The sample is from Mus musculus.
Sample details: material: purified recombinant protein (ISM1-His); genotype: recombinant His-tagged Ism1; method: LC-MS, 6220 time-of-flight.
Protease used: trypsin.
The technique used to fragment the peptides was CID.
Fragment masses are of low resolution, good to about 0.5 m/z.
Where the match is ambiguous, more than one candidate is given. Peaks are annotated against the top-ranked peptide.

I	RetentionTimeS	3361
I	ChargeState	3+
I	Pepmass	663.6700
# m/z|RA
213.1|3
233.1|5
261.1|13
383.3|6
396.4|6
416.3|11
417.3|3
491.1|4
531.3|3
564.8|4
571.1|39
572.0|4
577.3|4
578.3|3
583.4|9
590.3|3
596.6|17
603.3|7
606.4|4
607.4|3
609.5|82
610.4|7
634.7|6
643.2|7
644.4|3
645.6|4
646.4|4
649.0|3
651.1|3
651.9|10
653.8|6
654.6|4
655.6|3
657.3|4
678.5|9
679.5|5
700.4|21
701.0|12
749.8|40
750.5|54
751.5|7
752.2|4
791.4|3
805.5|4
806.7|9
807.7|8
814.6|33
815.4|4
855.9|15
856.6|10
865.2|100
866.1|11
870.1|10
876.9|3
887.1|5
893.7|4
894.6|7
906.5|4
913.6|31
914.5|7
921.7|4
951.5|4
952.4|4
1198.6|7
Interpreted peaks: 416.3: y3 | 531.3: y4 | 678.5: y5 | 791.4: y6 | 906.5: y7 | 583.4: y10^2 | 700.4: y12^2 | 749.8: y13^2 | 814.6: y14^2 | 865.2: y15^2 | 913.6: y16^2 | 609.5: y16^3 | 261.1: b2 | 491.1: b4 | 590.3: b5 | 1198.6: b11 | 855.9: y15-H2O^2 | 571.1: y15-H2O^3 | 643.2: b6-H2O | 233.1: a2 | 856.6: b15-H2O^2 or y15-NH3^2 | 417.3: y3 M+1
Shortlist:
- YPTEVAYSTADIFDRIK, firm, 99%
PTMs: none
Chemical formula: C91H137N21O29
Monoisotopic mass: 1987.9891 Da
Share of listed intensity explained: 61%
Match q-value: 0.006
Protein: Isthmin-1 (Ism1, A2ATD1)
Position in protein: 316-332
Protein's organism: Mus musculus
Peptide ends: one end was not made by the enzyme
Stretches of unproven order: A6-Y7, S8-A10, R15-K17